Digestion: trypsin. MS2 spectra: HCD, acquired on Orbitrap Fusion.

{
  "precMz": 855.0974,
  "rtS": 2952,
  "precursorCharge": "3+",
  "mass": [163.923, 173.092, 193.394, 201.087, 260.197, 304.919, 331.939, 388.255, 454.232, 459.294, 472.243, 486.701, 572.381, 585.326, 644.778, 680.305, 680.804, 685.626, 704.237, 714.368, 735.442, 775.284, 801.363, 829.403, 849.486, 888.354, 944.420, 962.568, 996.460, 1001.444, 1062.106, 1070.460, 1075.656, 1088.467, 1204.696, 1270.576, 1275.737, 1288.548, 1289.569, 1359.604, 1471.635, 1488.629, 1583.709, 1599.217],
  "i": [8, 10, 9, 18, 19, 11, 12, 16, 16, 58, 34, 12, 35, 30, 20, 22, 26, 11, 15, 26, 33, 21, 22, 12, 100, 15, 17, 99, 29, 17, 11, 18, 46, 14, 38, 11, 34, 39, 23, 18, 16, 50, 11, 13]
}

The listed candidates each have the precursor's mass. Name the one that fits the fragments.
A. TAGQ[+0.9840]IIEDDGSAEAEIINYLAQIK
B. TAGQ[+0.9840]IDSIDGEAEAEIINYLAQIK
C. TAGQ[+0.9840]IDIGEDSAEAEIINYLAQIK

A, namely TAGQ[+0.9840]IIEDDGSAEAEIINYLAQIK. The b and y ions that match come to 21 for A, 16 for B and 17 for C.

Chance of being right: 95%
Assignments:
260.197: y2
388.255: y3
459.294: y4
572.381: y5
735.442: y6
849.486: y7
962.568: y8
1075.656: y9
1204.696: y10
1275.737: y11
173.092: b2
472.243: b5
585.326: b6
714.368: b7
829.403: b8
944.420: b9
1001.444: b10
1088.467: b11
1288.548: b13
1359.604: b14
1488.629: b15
454.232: b5-H2O
1070.460: b11-H2O
1471.635: b15-NH3
1583.709: b16-H2O
201.087: internal-AE